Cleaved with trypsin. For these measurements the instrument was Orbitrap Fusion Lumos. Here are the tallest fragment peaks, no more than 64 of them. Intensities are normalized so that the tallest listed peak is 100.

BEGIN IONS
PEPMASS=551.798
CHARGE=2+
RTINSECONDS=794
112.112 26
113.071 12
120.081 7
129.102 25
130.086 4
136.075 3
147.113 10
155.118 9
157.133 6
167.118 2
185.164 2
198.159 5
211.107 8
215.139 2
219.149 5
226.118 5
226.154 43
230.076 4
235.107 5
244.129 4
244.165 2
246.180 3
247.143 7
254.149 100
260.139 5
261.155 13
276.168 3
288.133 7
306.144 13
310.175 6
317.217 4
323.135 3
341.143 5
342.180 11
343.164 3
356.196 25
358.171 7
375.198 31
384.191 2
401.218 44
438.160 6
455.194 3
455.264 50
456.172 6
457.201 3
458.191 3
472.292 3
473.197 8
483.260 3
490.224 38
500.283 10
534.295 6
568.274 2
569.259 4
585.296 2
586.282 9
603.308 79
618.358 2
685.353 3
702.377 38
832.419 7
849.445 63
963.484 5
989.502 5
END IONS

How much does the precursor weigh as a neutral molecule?
1101.581 Da, which is the difference m/z − 1.00728 multiplied by 2.

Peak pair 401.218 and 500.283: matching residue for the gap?
The interval measures 99.065 and matches valine (V), residue mass 99.068.

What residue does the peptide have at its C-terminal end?
That is arginine (R).

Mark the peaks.
120.081 is immonium F, 261.155 is b2, 358.171 is b3-17, 375.198 is b3, 384.191 is y3-17, 401.218 is y3, 483.260 is y4-17, 490.224 is internal FNLD, 500.283 is y4, 585.296 is b5-18, 586.282 is b5-17, 603.308 is b5, 685.353 is b6-17, 702.377 is b6, 989.502 is y8

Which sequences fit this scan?
LFNLDVPER (prob. 0.90)

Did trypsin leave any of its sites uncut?
Count: 0.

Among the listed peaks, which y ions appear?
y3, y4 and y8.

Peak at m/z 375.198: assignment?
m/z 375.198 corresponds to b3, i.e. the first 3 residues (LFN), charge 1+.

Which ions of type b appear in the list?
b2, b3, b5 and b6.